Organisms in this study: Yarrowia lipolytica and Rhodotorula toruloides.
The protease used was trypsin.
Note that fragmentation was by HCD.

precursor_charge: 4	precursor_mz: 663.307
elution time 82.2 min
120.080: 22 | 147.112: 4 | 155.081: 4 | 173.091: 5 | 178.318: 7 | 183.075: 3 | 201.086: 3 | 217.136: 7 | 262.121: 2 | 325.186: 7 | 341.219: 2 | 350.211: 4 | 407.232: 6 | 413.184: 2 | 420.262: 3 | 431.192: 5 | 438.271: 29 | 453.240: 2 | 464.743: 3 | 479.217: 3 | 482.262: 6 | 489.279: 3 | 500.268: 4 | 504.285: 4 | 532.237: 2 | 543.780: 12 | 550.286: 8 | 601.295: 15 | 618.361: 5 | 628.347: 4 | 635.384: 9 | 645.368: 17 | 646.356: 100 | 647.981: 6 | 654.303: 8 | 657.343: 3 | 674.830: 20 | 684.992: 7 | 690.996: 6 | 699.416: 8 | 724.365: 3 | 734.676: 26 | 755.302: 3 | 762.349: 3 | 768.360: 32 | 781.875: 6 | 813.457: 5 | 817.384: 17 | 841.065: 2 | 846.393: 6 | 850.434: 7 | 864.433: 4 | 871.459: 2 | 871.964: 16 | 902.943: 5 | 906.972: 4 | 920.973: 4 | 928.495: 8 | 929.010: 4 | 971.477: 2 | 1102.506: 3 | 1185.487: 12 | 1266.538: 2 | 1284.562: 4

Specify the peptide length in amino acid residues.
Number of residues: 23.

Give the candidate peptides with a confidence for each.
EAFTMEHLEDVFDSADNPLEGRK
ID confidence: 99%

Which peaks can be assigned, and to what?
y20+++ 768.360, y19+++ 734.676, immonium F 120.080, y12++ 674.830, y21+++ 817.384, y11++ 601.295, y10++ 543.780, b10-H2O+ 1185.487, y6+ 699.416, y8+ 928.495, int(NPL) 325.186, y14++ 781.875, y7++ 407.232, y18+++ 690.996, y17+++ 647.981, y15++ 846.393, b4-H2O+ 431.192, a2+ 173.091, y7+ 813.457, y16++ 902.943, b11-H2O+ 1284.562, y6++ 350.211, y9++ 500.268, y1+ 147.112, b2-H2O+ 183.075, y13++ 724.365, b2+ 201.086, y4+ 489.279, y8++ 464.743, y22+++ 841.065, y17++ 971.477

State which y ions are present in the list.
y1, y4, y6, y7, y8, y9, y10, y11, y12, y13, y14, y15, y16, y17, y18, y19, y20, y21 and y22.

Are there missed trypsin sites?
n = 1; after R22.

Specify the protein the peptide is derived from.
DNA-directed RNA polymerase (RHTO0S_19e02036g, A0A061BFA9, Rhodotorula toruloides), residues 844 to 866; it is shared, with other genes numbering 1.

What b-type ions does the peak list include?
b2.